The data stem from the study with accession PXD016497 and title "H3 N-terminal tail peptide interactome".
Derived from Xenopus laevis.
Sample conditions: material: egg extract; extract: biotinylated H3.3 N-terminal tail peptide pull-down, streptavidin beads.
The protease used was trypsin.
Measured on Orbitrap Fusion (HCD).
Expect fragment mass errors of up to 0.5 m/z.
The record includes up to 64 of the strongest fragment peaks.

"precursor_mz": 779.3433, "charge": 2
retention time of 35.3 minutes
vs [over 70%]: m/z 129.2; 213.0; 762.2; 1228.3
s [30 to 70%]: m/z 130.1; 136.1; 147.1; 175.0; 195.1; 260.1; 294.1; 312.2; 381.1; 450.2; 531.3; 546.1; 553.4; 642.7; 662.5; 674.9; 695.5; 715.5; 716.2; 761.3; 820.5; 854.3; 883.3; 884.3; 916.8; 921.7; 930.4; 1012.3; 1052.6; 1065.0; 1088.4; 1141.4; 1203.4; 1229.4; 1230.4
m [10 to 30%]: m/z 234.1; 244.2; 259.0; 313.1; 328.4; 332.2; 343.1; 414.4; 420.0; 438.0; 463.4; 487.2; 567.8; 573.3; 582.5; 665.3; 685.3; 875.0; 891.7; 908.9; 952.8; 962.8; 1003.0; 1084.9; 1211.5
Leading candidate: ETVSEESSQMCLSK
Probability: 0.99
Molecular formula: C61H104N16O27S2; Monoisotopic mass: 1556.6698 Da; Precursor error: +1.4 ppm; Matched intensity: 25%; Backbone bonds with an ion: 8 of 13; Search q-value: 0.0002; From protein: Elongation factor 2 (eef2.1.L, Q7ZXP8); Taxon: Xenopus laevis; Neutral mass: 1556.672 Da; Residues the ladder does not order: E1-V3, S8-M10, C11-L12
Fragment annotation: {"147.1": "y(1)", "213.0": "b(2)-H2O", "234.1": "y(2)", "450.2": "y(4)", "546.1": "b(5)", "762.2": "b(7)", "883.3": "y(8)", "1012.3": "y(9)", "1141.4": "y(10)", "1211.5": "b(11) or y(11)-NH3", "1228.3": "y(11)", "1229.4": "y(11) 13C"}